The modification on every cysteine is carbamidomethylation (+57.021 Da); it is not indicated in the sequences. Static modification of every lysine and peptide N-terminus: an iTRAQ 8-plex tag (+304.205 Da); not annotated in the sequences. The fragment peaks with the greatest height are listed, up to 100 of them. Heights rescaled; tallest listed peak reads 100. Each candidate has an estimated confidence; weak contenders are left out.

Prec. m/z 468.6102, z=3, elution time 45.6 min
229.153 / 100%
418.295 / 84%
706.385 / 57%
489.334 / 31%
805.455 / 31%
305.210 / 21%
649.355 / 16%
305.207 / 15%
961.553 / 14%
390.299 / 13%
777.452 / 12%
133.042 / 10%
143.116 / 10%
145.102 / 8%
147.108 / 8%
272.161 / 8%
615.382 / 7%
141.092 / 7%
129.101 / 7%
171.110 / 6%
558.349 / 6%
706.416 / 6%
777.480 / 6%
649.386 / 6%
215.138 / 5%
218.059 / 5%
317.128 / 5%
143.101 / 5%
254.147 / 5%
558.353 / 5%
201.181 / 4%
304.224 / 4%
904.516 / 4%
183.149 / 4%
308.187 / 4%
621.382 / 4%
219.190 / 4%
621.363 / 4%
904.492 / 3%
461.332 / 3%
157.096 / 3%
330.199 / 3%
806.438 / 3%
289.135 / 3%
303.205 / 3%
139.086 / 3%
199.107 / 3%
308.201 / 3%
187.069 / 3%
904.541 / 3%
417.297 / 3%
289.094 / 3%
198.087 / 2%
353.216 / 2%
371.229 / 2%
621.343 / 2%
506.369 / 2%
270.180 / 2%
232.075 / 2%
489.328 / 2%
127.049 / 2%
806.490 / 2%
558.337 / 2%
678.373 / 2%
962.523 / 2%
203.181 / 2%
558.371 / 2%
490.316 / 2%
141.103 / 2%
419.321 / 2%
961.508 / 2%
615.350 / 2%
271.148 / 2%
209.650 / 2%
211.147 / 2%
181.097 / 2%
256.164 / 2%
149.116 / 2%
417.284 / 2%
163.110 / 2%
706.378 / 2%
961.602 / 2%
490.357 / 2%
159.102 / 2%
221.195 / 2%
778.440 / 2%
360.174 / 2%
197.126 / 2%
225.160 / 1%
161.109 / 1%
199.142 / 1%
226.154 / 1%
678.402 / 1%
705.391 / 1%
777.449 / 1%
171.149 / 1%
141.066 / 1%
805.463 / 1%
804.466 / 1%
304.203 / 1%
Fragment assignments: 229.15 y2 +PL, 330.20 y3 +T, 418.30 b1 +L, 489.33 b2 +A, 649.36 b3 +C, 706.39 b4 +G, 805.46 b5 +V, 904.52 b6 +V, 961.55 b7 +G, 390.30 a1, 461.33 a2, 621.36 a3, 777.45 a5, 129.10 internal GV-CO, 143.12 internal GL-CO, 157.10 internal GV, 171.11 internal GL, 171.15 internal VV-CO, 181.10 internal TP-H2O, 197.13 internal LT-H2O, 199.11 internal TP, 199.14 internal VV, 215.14 internal LT, 218.06 internal CG, 232.08 internal AC, 254.15 internal GLT-H2O, 256.16 internal GVV, 270.18 internal VGL, 272.16 internal GLT, 289.09 internal ACG, 317.13 internal CGV, 371.23 internal VGLT, 133.04 immonium C(cam), 305.21 whole tag
Match: LACGVVGLTPL (99%)
Modifications: only the fixed ones
Chemical formula: C56[13C]7H110N15[15N]O17S
Error: -5.2 ppm
Intensity explained: 70%
Bonds covered: 9 of 10
Source protein: Superoxide dismutase [Cu-Zn] (Ahy_A03g016970, A0A445E4U2)
Protein positions: 197-207
Residues whose order the peaks leave open: P10-L11

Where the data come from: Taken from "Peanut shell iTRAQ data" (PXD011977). Organism: Arachis hypogaea. Sample conditions: run type: fraction series; material: shell; extract: high-pH reversed-phase peptide fraction; itraq channels: mixed treatment conditions. The sample was digested using trypsin. Instrument = TripleTOF 5600.